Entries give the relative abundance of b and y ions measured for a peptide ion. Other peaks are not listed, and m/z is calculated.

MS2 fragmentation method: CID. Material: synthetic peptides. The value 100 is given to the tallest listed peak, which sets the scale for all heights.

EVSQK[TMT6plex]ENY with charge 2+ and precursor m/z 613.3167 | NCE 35
[499.261] 100 <y6²⁺> | [522.780] 88 <b7²⁺> | [548.795] 31 <y7²⁺> | [782.425] 29 <y4> | [801.467] 29 <b5> | [997.515] 24 <y6> | [930.509] 21 <b6> | [296.124] 19 <y2> | [425.167] 14 <y3> | [465.758] 12 <b6²⁺> |
[444.209] 10 <b4> | [455.745] 10 <y5²⁺> | [401.237] 7 <b5²⁺> | [910.483] 7 <y5> | [182.081] 5 <y1> | [229.118] 5 <b2> | [316.150] 2 <b3> | [1044.552] 2 <b7> | [1096.584] 2 <y7>

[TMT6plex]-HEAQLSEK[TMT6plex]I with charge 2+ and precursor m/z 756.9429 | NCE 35
[691.396] 100 <b8²⁺> | [1017.614] 63 <y7> | [705.434] 41 <y4> | [695.367] 33 <b4> | [1146.657] 33 <y8> | [496.272] 30 <b2> | [489.360] 25 <y2> | [1024.526] 24 <b7> | [818.518] 22 <y5> | [367.229] 20 <b1> |
[567.309] 19 <b3> | [946.577] 17 <y6> | [808.451] 16 <b5> | [618.402] 10 <y3> | [895.484] 8 <b6> | [509.311] 4 <y7²⁺> | [448.245] 2 <b6²⁺> | [573.832] 2 <y8²⁺>

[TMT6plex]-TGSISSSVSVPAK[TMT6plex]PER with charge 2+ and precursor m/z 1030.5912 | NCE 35
[926.562] 100 <y6> | [1112.662] 29 <y8> | [1472.827] 20 <y12> | [1134.620] 19 <b10> | [948.520] 18 <b8> | [830.488] 15 <b13²⁺> | [849.452] 15 <b7> | [1035.552] 15 <b9> | [475.271] 14 <b3> | [588.355] 11 <b4> |
[1385.795] 11 <y11> | [675.387] 10 <b5> | [1211.731] 10 <y9> | [1298.763] 10 <y10> | [401.214] 8 <y3> | [762.419] 8 <b6> | [1659.968] 8 <b13> | [1886.063] 7 <b15> | [943.535] 6 <b15²⁺> | [1729.965] 6 <y15> |
[758.472] 5 <y4> | [865.486] 4 <y15²⁺> | [1585.911] 4 <y13> | [331.218] 3 <b1> | [388.239] 3 <b2> | [829.509] 3 <y5> | [1302.710] 3 <b12> | [1672.943] 2 <y14> | [736.917] 1 <y12²⁺>

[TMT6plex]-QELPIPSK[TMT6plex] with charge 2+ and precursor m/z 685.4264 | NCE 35
[560.361] 100 <y3> | [770.497] 100 <y5> | [600.355] 85 <b3> | [487.271] 67 <b2> | [810.492] 45 <b5> | [883.581] 27 <y6> | [358.229] 16 <b1> | [1012.624] 14 <y7> | [376.276] 11 <y1> | [697.408] 9 <b4> |
[994.577] 6 <b7> | [673.445] 5 <y4> | [463.308] 3 <y2>

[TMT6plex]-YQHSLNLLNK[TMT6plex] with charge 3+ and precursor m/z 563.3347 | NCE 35
[543.301] 100 <b7²⁺> | [486.759] 72 <b6²⁺> | [490.319] 59 <y2> | [515.827] 48 <y7²⁺> | [603.403] 39 <y3> | [599.843] 18 <b8²⁺> | [376.276] 13 <y1> | [656.864] 13 <b9²⁺> | [658.351] 13 <b3> | [830.530] 12 <y5> |
[373.195] 10 <b4²⁺> | [716.487] 9 <y4> | [429.737] 8 <b5²⁺> | [521.292] 8 <b2> | [329.679] 6 <b3²⁺> | [472.311] 5 <y6²⁺> | [648.385] 4 <y9²⁺> | [745.383] 3 <b4> | [858.467] 3 <b5> | [415.768] 2 <y5²⁺> |
[943.614] 2 <y6>

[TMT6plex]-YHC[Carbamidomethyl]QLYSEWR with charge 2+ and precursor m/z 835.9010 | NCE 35
[1310.604] 100 <b8> | [1278.568] 90 <y9> | [361.198] 87 <y2> | [1141.510] 62 <y8> | [1094.529] 51 <b6> | [393.234] 41 <b1> | [931.466] 39 <b5> | [818.382] 38 <b4> | [530.292] 33 <b2> | [740.336] 31 <y5> |
[981.479] 29 <y7> | [466.237] 22 <b5²⁺> | [639.788] 21 <y9²⁺> | [690.323] 21 <b3> | [577.273] 18 <y4> | [853.420] 17 <y6> | [748.845] 14 <b9²⁺> | [1496.683] 14 <b9> | [547.768] 11 <b6²⁺> | [655.805] 10 <b8²⁺> |
[1181.561] 10 <b7> | [591.284] 6 <b7²⁺> | [490.241] 5 <y3> | [491.243] 2 <y7²⁺>